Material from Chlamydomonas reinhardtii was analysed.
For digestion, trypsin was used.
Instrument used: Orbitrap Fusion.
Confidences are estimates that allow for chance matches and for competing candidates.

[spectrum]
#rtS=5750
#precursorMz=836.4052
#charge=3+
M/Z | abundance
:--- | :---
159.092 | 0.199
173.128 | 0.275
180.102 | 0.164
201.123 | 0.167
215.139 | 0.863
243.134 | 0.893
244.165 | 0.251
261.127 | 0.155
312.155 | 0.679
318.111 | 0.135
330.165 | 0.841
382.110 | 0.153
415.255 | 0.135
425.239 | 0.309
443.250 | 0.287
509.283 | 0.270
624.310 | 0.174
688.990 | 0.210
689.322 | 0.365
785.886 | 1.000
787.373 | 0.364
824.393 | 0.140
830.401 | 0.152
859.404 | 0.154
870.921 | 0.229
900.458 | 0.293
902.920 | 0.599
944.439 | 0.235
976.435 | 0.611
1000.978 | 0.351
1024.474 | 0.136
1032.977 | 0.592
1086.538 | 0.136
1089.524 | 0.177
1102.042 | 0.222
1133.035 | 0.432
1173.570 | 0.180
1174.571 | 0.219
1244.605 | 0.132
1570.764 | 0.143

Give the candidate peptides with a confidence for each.
IESILM(ox)SM(ox)PQTASWLYDHQPK (99%)

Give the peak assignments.
785.886 -> y13++, 243.134 -> b2, 215.139 -> a2, 330.165 -> b3, 312.155 -> b3-H2O, 976.435 -> y16++, 902.920 -> y15++, 1032.977 -> y17++, 1133.035 -> y19++, 787.373 -> y6, 1000.978 -> y17-CH4SO++, 425.239 -> b4-H2O, 900.458 -> y7, 443.250 -> b4, 173.128 -> int. SI-CO, 509.283 -> y4, 244.165 -> y2, 944.439 -> y16-CH4SO++, 870.921 -> y15-CH4SO++, 1174.571 -> y9 13C, 159.092 -> imm(W), 1173.570 -> y9, 1089.524 -> y18++, 624.310 -> y5, 201.123 -> int. SI, 261.127 -> int. LM(ox), 859.404 -> y14++, 382.110 -> int. M(ox)SM(ox), 830.401 -> p-H2O+++, 1570.764 -> y13, 1024.474 -> y17-NH3++, 1086.538 -> y8, 415.255 -> a4, 1244.605 -> y10

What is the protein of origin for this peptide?
coproporphyrinogen oxidase (Cpx1, Q9S7V1), residues 326 to 346.

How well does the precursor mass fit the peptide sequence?
The calculated m/z is 836.4030, so the error is +2.6 ppm.

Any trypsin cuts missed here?
No.